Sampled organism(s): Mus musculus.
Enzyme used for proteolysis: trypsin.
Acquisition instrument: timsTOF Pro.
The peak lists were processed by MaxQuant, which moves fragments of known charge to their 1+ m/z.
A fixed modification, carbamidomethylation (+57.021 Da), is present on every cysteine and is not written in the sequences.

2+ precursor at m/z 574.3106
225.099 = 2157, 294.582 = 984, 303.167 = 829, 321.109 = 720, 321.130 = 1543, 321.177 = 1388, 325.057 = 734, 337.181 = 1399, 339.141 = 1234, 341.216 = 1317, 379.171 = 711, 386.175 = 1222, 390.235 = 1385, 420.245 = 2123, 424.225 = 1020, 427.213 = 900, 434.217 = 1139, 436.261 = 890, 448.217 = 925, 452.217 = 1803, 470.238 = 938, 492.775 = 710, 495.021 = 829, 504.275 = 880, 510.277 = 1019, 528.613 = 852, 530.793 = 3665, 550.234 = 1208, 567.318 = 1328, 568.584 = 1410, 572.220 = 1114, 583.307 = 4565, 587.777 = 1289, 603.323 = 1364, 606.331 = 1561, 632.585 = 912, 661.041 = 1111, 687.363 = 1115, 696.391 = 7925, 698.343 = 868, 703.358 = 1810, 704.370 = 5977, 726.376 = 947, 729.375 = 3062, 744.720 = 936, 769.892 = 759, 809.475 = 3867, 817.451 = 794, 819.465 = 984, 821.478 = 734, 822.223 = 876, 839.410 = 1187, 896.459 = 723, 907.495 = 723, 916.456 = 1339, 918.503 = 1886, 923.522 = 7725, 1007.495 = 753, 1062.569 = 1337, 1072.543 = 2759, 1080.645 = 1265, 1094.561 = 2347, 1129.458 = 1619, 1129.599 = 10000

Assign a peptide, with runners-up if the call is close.
  SHNIIYVSSK (0.99)

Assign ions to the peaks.
696.391 y6+
923.522 y8+
583.307 y5+
809.475 y7+
530.793 y9++
225.099 b2+
420.245 y4+
321.130 b3-H2O+
321.177 y3+
390.235 int IIY
341.216 int NII
339.141 b3+
434.217 b4-H2O+
303.167 y3-H2O+
896.459 b8-H2O+

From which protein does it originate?
Protein Spindly (Spdl1, Q923A2), residues 589 to 598.

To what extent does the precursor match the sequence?
Compared with the calculated m/z (574.3089), the error amounts to +2.9 ppm.